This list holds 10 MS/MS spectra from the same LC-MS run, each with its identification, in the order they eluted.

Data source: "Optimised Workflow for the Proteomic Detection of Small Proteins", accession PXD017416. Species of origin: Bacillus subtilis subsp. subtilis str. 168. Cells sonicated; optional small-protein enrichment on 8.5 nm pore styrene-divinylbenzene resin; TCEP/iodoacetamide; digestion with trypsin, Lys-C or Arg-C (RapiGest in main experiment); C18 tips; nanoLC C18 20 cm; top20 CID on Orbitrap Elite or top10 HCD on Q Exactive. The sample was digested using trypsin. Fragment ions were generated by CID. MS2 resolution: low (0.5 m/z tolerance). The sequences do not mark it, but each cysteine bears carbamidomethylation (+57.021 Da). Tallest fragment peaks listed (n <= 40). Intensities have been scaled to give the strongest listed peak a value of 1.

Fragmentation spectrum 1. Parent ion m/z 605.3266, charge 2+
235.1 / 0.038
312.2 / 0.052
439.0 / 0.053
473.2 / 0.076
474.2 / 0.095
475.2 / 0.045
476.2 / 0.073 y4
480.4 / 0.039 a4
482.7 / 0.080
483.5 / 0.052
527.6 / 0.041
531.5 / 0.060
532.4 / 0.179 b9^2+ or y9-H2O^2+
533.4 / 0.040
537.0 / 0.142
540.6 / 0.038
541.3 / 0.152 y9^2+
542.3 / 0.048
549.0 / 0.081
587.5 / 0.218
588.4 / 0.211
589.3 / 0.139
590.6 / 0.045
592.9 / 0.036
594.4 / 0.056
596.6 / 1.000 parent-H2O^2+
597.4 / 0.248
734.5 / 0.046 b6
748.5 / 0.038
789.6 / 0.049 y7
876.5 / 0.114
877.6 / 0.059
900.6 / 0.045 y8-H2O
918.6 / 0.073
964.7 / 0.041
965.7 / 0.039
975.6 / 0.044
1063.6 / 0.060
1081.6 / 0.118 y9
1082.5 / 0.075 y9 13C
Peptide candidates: {"KYESIISNQK": "secure"}
Modified residues: none
Matched intensity: 43%
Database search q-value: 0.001
Observed mass: 1208.639 Da

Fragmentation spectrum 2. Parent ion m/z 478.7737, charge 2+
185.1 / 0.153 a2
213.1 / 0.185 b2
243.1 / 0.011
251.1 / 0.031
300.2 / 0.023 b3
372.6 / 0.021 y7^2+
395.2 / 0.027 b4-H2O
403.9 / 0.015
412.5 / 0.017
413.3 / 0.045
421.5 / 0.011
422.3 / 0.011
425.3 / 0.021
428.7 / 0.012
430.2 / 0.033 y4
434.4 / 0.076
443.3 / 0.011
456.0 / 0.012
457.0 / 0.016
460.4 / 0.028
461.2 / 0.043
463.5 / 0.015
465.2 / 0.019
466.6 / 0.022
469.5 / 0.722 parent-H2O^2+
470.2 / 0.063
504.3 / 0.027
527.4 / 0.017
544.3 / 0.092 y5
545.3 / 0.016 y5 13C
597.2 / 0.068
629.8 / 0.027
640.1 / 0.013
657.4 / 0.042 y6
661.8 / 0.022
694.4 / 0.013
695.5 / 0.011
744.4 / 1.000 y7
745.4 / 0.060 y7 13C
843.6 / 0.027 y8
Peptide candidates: {"IVSINPADK": "secure"}
Modified residues: none
Matched intensity: 78%
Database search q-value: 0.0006
Observed mass: 955.533 Da

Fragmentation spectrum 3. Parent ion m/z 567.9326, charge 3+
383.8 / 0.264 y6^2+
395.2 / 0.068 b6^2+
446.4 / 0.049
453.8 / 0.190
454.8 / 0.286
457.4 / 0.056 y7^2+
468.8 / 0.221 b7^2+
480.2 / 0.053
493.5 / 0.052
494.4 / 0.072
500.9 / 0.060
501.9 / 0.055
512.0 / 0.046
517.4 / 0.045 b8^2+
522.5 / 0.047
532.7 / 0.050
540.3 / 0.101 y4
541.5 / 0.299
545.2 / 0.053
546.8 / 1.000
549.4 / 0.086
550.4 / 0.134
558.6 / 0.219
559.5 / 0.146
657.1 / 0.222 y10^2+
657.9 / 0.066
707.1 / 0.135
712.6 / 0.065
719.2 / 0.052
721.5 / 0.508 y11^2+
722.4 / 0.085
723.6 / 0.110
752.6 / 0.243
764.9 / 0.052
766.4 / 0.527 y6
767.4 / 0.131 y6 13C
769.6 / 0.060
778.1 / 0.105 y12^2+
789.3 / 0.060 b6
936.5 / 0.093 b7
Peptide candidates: {"M[Oxidation]LEDRQFPEEYTK": "secure"}
Modified residues: oxidation on M1
Matched intensity: 39%
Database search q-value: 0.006
Observed mass: 1700.776 Da

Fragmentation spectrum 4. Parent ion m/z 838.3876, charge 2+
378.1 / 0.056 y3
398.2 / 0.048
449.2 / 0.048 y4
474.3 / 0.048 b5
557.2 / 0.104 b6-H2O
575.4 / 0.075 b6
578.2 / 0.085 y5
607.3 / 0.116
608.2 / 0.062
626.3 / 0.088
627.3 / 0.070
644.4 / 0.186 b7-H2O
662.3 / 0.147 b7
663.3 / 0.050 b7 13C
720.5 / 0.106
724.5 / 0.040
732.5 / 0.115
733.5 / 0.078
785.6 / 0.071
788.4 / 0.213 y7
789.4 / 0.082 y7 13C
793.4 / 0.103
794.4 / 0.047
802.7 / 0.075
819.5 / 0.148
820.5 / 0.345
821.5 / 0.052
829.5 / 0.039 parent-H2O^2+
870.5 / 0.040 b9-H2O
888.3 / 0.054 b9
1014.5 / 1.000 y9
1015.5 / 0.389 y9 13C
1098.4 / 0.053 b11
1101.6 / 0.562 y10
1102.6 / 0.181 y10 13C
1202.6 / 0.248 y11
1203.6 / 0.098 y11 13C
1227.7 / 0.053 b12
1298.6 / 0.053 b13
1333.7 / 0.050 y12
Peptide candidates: {"AGVDMTSPEPIEAACK": "secure"}
Modified residues: only the fixed ones
Matched intensity: 71%
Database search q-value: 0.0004
Observed mass: 1674.761 Da

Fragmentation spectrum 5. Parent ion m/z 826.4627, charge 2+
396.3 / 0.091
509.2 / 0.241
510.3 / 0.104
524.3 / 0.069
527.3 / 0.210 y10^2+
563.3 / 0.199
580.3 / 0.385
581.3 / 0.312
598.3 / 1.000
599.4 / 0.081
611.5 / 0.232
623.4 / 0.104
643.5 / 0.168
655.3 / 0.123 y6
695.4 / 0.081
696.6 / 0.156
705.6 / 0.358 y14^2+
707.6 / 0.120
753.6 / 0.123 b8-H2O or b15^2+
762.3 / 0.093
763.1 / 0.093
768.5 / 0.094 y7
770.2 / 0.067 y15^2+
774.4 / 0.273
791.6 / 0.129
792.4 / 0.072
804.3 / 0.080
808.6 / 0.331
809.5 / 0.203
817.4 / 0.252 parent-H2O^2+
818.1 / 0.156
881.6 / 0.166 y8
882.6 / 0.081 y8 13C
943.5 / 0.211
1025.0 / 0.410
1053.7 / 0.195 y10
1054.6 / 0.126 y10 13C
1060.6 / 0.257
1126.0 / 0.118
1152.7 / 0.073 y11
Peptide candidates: {"LELGSVGDIIHRGGTK": "secure"}
Modified residues: none
Matched intensity: 24%
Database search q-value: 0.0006
Observed mass: 1650.911 Da

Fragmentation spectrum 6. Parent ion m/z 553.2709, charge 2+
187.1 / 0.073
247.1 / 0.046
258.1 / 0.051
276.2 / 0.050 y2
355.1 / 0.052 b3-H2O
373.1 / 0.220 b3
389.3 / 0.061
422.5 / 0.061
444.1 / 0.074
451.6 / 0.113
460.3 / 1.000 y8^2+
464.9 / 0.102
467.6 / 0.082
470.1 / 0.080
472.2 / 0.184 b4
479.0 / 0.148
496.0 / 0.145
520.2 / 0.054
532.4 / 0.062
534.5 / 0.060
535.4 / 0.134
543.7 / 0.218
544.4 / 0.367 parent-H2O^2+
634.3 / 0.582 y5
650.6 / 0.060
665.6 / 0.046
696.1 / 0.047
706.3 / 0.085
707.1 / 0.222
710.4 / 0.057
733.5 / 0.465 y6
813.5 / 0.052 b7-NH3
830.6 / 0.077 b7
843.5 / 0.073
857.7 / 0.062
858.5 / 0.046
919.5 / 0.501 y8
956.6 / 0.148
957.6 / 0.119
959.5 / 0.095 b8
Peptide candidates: {"WDAVNPFEK": "secure"}
Modified residues: none
Matched intensity: 59%
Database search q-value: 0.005
Observed mass: 1104.527 Da

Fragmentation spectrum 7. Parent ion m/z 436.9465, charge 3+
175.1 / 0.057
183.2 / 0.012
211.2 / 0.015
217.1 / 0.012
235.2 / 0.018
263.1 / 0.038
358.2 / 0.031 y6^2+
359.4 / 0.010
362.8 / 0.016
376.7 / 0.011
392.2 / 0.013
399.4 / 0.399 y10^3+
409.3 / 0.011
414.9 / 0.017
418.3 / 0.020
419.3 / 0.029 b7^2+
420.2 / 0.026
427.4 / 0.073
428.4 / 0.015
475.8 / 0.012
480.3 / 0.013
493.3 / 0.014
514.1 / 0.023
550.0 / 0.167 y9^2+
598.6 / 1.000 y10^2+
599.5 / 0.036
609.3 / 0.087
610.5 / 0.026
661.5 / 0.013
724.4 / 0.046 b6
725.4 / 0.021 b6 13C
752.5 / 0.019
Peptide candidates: {"IPIRDELLLVK": "secure"}
Modified residues: none
Matched intensity: 74%
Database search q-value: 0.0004
Observed mass: 1307.818 Da

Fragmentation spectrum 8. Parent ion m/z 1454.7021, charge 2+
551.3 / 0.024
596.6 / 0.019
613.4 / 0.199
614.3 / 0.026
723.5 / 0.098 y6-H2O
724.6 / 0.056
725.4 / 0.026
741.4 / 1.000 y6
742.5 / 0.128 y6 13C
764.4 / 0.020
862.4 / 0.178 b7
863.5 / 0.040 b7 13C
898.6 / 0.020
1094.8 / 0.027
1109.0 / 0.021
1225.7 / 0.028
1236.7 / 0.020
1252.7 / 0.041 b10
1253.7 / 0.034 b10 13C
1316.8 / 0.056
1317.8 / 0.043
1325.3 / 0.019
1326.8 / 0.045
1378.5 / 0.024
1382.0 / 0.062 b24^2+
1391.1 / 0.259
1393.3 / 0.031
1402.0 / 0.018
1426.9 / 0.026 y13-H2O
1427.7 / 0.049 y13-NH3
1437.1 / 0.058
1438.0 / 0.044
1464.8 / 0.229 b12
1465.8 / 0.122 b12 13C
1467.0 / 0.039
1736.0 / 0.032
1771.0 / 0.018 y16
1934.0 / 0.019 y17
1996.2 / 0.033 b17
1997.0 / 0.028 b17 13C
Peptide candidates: {"VARFICDIYNPDGTPFEGDPRNNLK": "probable"}
Modified residues: only the fixed ones
Matched intensity: 65%
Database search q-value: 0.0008
Observed mass: 2907.390 Da

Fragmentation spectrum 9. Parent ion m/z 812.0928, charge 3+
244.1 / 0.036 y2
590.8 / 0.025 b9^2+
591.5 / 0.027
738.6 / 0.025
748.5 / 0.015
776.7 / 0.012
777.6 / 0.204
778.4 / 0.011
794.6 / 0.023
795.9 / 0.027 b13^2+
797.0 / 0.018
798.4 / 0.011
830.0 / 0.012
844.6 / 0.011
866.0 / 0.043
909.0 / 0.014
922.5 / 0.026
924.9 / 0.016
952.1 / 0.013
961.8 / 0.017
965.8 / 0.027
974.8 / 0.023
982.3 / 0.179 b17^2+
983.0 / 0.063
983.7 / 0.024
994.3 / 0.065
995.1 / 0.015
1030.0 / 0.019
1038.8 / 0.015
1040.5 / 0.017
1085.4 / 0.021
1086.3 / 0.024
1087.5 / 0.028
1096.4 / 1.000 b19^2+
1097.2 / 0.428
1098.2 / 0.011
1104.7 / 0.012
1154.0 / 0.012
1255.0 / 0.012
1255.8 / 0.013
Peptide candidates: {"ARVYYERIEPIAESLGDLDPK": "probable"}
Modified residues: none
Matched intensity: 49%
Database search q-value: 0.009
Observed mass: 2433.257 Da

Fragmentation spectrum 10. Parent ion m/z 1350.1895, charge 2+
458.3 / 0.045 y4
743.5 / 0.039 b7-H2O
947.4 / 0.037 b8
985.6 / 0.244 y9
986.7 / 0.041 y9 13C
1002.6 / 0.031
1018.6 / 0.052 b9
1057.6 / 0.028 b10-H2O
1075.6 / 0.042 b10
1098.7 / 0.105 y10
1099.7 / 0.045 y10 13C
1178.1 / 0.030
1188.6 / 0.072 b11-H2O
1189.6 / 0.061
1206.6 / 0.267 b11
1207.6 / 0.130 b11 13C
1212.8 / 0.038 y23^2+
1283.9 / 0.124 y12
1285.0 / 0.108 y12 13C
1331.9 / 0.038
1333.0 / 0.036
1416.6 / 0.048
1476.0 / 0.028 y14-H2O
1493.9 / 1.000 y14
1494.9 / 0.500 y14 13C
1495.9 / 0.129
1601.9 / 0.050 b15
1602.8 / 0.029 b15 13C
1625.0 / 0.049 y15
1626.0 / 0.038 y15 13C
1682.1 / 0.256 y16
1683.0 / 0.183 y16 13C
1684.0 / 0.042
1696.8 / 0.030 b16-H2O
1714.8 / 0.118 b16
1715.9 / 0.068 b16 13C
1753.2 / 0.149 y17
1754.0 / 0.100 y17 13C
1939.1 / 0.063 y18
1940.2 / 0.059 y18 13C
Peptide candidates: {"FQAGELDWAGMPLGQLPTESLPTLK": "probable"}
Modified residues: none
Matched intensity: 91%
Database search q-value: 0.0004
Observed mass: 2698.364 Da